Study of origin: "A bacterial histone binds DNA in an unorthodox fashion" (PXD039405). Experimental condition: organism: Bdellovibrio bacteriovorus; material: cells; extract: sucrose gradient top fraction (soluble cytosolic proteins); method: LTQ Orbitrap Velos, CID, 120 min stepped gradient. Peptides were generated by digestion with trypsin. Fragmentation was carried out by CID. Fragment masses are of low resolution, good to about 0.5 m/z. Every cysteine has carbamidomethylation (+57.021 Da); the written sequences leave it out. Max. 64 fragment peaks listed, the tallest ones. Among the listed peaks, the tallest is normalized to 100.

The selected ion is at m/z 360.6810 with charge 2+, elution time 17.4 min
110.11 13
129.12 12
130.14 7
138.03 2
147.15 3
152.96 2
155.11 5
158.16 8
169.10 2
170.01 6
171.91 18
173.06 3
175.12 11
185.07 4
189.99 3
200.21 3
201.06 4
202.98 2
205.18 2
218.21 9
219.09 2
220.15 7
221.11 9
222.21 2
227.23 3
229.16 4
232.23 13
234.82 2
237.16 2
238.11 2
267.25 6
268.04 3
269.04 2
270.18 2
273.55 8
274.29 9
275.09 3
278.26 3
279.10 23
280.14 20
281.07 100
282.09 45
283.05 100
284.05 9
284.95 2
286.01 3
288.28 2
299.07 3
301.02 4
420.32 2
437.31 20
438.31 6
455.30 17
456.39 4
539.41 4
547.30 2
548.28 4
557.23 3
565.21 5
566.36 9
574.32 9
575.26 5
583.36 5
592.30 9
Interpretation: HQGGGHK (confidence 85%)
PTMs: none
Chemical formula: C29H45N13O9
Calculated monoisotopic mass: 719.3463 Da
Precursor mass error: +1.6 ppm
Cleavages seen: 4 of 6
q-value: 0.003
Assigned peaks: y_1-H2O at 129.12 | y_1 at 147.15 | b_5 at 437.31 | y_5 at 455.30 | y_5 iso1 at 456.39 | b_6-NH3 at 557.23 | y_6-NH3 at 566.36 | b_6 at 574.32 | y_6 at 583.36